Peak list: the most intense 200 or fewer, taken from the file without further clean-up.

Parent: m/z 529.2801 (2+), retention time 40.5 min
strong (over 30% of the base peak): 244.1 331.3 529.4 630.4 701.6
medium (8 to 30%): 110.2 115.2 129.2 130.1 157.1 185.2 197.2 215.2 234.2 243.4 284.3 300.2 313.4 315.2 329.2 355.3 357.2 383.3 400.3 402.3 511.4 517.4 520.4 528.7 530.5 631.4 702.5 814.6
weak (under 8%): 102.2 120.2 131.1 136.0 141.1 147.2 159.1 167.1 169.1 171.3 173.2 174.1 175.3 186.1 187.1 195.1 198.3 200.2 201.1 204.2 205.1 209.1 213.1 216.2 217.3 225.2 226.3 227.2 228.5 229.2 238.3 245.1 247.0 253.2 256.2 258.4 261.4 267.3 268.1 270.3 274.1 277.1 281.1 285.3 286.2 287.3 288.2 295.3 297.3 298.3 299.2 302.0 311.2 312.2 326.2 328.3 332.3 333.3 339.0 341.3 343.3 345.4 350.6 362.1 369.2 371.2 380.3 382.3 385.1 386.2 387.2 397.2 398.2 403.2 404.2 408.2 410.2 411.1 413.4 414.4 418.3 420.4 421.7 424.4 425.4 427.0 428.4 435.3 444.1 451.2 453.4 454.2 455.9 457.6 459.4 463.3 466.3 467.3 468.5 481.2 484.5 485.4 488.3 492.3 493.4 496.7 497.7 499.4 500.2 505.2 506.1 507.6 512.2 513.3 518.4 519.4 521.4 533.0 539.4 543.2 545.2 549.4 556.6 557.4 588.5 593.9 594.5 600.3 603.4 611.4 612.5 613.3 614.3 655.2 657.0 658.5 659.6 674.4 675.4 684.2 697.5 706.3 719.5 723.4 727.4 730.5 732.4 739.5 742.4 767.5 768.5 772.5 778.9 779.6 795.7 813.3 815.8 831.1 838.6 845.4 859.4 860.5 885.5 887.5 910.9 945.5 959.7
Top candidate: GGEIALDAPSK [confident]
Formula: C45H76N12O17 | Calculated monoisotopic mass: 1056.5451 Da | Mass error: +0.5 ppm | Matched intensity: 32% | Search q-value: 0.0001 | Protein match: ABC transporter, ATP-binding protein (DR_2198, Q9RSC7) | Position in protein: 225-235 | Taxon: Deinococcus radiodurans | Precursor neutral mass: 1056.546 Da
Peak labels:
701.6,y7+
244.1,b3+
331.3,y3+
630.4,y6+
402.3,y4+
814.6,y8+
115.2,b2+
129.2,y1-H2O+
702.5,y7+ 13C
357.2,b4+
517.4,y5+
631.4,y6+ 13C
520.4,precursor-H2O++
400.3,a5+
234.2,y2+
428.4,b5+
727.4,b8+
147.2,y1+
815.8,y8+ 13C
403.2,y4+ 13C
518.4,y5+ 13C

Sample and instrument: Sample source (organism): Deinococcus radiodurans R1 = ATCC 13939 = DSM 20539. Experimental condition: strain: R1 (ATCC 13939); material: whole-cell lysate; genotype: wild type; treatment: 8-oxoG-modified RNA bait; medium: TGY; time: harvested at OD600 0.8; extract: RNA affinity pull-down eluate. The proteins had been digested by trypsin. Ions fragmented via HCD. Fragment masses are of low resolution, good to about 0.5 m/z.